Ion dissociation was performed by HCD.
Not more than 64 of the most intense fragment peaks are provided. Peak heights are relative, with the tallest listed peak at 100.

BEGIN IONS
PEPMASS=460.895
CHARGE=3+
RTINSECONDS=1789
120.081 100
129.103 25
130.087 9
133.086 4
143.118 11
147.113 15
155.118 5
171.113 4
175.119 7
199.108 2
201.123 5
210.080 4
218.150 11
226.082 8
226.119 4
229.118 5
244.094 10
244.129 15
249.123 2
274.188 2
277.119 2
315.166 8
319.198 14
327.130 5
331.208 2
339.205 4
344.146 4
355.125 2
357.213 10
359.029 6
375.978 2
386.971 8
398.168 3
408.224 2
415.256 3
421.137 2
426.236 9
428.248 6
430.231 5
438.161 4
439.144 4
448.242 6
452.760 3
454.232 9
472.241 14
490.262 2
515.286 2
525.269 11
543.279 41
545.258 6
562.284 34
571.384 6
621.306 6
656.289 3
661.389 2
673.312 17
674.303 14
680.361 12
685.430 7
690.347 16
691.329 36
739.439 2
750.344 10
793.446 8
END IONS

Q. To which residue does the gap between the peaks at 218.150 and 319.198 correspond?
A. The gap is 101.048, which matches threonine (T), residue mass 101.048.

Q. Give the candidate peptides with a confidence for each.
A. KDLDAFENETAK
Probability correct: 0.99

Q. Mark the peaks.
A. 120.081 imm F | 543.279 b5 | 691.329 y6 | 562.284 y5 | 129.103 y1-H2O | 690.347 b6 | 244.129 b2 | 147.113 y1 | 472.241 b4 | 319.198 y3 | 674.303 y6-NH3 | 525.269 b5-H2O | 218.150 y2 | 357.213 b3 | 244.094 int(EN) | 130.087 y1-NH3 | 454.232 b4-H2O | 226.082 int(EN-H2O) | 545.258 y5-NH3 | 448.242 y4 | 430.231 y4-H2O | 229.118 int(DL) | 201.123 y2-NH3 | 226.119 b2-H2O | 344.146 int(DLD) | 339.205 b3-H2O | 249.123 int(FE-CO) | 277.119 int(FE) | 515.286 a5

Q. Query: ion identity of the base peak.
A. m/z 120.081 represents imm F, namely the immonium ion of phenylalanine.

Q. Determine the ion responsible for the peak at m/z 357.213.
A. m/z 357.213 is identified as b3, representing the first 3 residues (KDL), charge 1+.